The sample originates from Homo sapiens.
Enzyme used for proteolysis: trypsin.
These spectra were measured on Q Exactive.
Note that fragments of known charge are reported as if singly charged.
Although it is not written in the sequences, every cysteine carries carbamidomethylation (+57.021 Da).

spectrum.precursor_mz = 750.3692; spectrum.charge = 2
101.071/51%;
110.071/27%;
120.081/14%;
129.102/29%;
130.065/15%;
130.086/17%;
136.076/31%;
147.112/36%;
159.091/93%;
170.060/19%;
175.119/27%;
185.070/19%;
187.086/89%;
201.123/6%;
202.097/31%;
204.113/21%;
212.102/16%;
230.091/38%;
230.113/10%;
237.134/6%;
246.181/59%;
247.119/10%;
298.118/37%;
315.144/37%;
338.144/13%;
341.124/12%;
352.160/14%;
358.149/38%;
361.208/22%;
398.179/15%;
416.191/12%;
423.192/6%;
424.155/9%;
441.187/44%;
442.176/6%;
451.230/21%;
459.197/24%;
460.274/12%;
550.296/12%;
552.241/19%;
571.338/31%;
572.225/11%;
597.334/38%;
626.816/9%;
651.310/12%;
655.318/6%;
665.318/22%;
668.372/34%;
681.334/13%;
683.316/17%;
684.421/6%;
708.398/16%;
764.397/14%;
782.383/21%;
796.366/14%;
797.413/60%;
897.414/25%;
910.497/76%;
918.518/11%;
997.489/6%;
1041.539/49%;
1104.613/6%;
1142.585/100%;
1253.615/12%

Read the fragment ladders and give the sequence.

The neutral mass calculated from the precursor m/z 750.3692 and charge 2+ is 1498.724 Da.

We read the y series from the C-terminus, starting from water plus a proton (19.018):
y1 147.112: +128.094 = K
y2 246.181: +99.069 = V
y3 361.208: +115.027 = D
y4 460.274: +99.066 = V
y5 597.334: +137.060 = H
y6 668.372: +71.038 = A
y7 797.413: +129.041 = E
y8 910.497: +113.084 = L/I
y9 1041.539: +131.042 = M
y10 1142.585: +101.046 = T
MH+ - last y ion: 357.15 = a stretch that the mass alone does not identify

Series: b; read from: N-terminus; start: a proton (1.007):
b? 230.091: +229.084 = maybe D + N; order not shown
b? 358.149: +128.058 = Q
b? 459.197: +101.048 = T

Reading, N- to C-terminus: [229.084]QTMLEAHVDVK (unresolved stretches are given as masses). Any L could be I.

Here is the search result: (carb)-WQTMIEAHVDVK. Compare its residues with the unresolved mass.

229.084: (carb)-W, 229.085 by calculation
The whole peptide comes to 1498.724 Da, against 1498.724 measured.

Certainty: fairly confident
Peak labels: 147.112 is y1 +K, 246.181 is y2 +V, 361.208 is y3 +D, 460.274 is y4 +V, 597.334 is y5 +H, 668.372 is y6 +A, 797.413 is y7 +E, 910.497 is y8 +I, 1041.539 is y9 +M, 1142.585 is y10 +T, 230.091 is b1 +(carb)-W, 358.149 is b2 +Q, 459.197 is b3 +T, 129.102 is y1-H2O, 130.086 is y1-NH3, 1253.615 is y11-NH3, 626.816 is y11-H2O++, 341.124 is b2-NH3, 441.187 is b3-H2O, 572.225 is b4-H2O, 202.097 is a1, 212.102 is internal-QT-H2O, 230.113 is internal-QT, 237.134 is internal-HV, 338.144 is internal-EAH, 352.160 is internal-HVD, 451.230 is internal-IEAH, 101.071 is imm. Q, 110.071 is imm. H, 159.091 is imm. W